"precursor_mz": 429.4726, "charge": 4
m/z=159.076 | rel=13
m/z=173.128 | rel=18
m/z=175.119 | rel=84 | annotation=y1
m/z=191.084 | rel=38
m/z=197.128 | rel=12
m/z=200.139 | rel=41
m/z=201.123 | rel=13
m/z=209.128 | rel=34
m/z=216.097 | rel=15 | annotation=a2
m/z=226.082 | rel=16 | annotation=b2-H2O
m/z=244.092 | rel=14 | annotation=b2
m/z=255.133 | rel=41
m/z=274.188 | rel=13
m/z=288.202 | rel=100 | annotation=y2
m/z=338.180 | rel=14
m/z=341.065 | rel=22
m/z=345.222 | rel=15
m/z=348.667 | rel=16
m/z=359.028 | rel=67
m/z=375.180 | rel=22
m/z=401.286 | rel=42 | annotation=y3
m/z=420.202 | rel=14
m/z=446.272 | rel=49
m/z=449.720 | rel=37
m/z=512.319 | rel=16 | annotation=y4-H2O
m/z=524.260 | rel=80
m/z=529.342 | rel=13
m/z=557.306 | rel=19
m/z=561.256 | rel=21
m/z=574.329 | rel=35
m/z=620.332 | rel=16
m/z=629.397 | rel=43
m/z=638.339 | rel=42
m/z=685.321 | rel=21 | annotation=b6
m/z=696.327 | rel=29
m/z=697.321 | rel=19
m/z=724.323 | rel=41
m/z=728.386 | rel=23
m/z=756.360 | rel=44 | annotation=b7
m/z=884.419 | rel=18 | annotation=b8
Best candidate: NEGRDLAQEGNEIIR via the M+1 peak
Probability correct: 0.90
Runners-up: none
PTMs: none
Calculated monoisotopic mass: 1712.8442 Da
Bonds covered: 7 of 14
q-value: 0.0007
Measured neutral mass: 1713.861 Da (M+1 peak)

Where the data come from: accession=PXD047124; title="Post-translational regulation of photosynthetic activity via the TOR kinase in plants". The sample was sourced from Nicotiana benthamiana. Sample details: material: leaf; treatment: vehicle (DMSO). Peptides were produced with trypsin as the protease. Mass spectrometer Q Exactive, fragmentation HCD.